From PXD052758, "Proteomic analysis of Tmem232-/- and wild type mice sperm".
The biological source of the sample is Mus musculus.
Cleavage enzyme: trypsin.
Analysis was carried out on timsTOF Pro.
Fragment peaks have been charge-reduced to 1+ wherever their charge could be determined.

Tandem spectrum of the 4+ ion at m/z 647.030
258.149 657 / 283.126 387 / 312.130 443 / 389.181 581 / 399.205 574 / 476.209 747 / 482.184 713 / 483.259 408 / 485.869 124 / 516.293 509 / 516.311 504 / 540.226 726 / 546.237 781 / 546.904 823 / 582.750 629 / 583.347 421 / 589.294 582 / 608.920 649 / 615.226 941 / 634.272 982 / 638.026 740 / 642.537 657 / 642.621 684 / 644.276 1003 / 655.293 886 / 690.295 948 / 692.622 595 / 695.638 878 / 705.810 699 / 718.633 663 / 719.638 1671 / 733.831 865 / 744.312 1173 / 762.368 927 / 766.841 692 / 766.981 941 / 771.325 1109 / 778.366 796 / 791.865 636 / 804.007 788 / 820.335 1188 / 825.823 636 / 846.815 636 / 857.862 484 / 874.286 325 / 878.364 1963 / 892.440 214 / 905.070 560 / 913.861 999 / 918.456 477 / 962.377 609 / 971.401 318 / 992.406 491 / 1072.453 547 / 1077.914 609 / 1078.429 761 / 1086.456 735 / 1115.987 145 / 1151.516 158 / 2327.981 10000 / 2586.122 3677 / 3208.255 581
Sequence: none found